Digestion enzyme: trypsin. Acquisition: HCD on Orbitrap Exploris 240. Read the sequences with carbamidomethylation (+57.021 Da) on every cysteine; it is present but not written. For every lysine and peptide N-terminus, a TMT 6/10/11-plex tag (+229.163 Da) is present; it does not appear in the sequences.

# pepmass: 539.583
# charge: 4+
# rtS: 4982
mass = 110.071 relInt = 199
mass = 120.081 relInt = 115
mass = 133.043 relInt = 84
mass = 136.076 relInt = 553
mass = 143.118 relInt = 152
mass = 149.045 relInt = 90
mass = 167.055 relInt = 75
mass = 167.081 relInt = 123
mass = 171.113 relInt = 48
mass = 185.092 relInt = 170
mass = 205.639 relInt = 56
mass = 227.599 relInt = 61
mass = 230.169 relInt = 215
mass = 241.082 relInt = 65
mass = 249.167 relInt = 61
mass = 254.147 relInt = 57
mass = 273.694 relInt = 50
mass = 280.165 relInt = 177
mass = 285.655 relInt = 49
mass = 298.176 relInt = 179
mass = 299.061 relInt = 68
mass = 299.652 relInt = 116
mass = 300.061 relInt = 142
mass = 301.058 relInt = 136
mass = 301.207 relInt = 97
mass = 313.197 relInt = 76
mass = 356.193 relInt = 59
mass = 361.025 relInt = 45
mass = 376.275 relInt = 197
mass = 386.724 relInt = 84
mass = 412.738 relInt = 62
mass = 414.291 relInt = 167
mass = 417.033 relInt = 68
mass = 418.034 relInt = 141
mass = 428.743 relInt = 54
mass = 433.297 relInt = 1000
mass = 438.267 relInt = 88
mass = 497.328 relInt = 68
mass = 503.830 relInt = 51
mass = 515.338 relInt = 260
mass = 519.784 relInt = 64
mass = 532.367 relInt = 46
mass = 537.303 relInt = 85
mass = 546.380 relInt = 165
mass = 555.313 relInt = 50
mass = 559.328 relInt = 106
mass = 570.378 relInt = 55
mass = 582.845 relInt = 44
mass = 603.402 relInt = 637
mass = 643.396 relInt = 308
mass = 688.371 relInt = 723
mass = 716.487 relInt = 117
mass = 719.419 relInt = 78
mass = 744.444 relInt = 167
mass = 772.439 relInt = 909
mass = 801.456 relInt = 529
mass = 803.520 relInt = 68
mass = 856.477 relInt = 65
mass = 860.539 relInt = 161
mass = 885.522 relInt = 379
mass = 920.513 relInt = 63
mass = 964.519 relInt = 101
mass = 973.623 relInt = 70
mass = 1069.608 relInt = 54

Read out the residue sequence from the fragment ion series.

Precursor (4+) at m/z 539.583: neutral mass 2154.303 Da.

y series from the C-terminal end, starting value H2O + H+ (19.018):
y1 376.275: +357.257 = K(+229.16)
y2 433.297: +57.022 = G
y3 546.380: +113.083 = L/I
y4 603.402: +57.022 = G
y5 716.487: +113.085 = L/I
y6 803.520: +87.033 = S
y7 860.539: +57.019 = G
y8 973.623: +113.084 = L/I
How far from the last y ion to MH+? 1181.69 = an unassigned stretch

b series, N-terminal residue first, counted from a proton (1.007):
b1 301.207: +300.200 = A with the terminal +229.16
b2 414.291: +113.084 = L/I
b3 515.338: +101.047 = T
b4 643.396: +128.058 = Q
b5 772.439: +129.043 = E
b6 885.522: +113.083 = L/I
b8 1069.608: +184.086 = possibly P + S (order not shown)

From b 1069.608, y 973.623 and the neutral mass: 113.09 = L/I

Putting the steps together: ALTQEL[184.086 Da]LLGSLGLGK. This is not a full sequence. Read L as L or I.

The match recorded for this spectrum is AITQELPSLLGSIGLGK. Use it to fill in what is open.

The gap of 184.086 is PS, calculated 184.085.
Calculated mass 2154.303 Da; observed 2154.303 Da.

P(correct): 99%
Peak labels: 433.297: y2 | 772.439: b5 | 603.402: y4 | 885.522: b6 | 643.396: b4 | 515.338: b3 | 230.169: cleaved tag | 376.275: y1 | 298.176: internal-LPS | 280.165: internal-LPS-18 | 185.092: internal-PS | 414.291: b2 | 744.444: a5 | 546.380: y3 | 860.539: y7 | 143.118: internal-LG-28 | 167.081: internal-PS-18 | 716.487: y5 | 301.207: b1 | 973.623: y8 | 803.520: y6 | 497.328: b3-18 | 1069.608: b8 | 273.694: y3^2+ | 555.313: internal-PSLLGS | 171.113: internal-LG